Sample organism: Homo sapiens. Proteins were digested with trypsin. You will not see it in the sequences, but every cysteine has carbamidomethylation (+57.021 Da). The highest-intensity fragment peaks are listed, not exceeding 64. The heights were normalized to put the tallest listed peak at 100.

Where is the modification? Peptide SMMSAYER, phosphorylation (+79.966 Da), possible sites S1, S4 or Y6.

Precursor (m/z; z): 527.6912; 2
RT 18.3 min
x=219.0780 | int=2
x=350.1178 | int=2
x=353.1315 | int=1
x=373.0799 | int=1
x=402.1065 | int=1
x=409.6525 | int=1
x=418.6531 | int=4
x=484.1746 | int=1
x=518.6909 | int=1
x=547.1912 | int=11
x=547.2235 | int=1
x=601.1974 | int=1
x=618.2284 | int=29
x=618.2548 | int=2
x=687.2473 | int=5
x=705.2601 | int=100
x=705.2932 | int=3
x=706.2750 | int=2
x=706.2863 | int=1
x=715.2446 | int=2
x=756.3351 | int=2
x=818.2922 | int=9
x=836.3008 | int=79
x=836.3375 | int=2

The location is Y6: SMMSAY(ph)ER. Checked against y3 at 547.1912 and y4 at 618.2284: Y6 fits, no fit for S4. The observation of y4 at 618.2284, y5 at 705.2601 and y6 at 836.3008 is consistent with Y6 and inconsistent with S1.

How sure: very high, 99%
Labelled peaks: 219.08 b2 | 350.12 b3 | 353.13 y5++ | 373.08 int Y(ph)E | 402.11 int SAY(ph) | 409.65 y6-H2O++ | 418.65 y6++ | 484.17 y7++ | 547.19 y3 | 601.20 y4-NH3 | 618.23 y4 | 687.25 y5-H2O | 705.26 y5 | 818.29 y6-H2O | 836.30 y6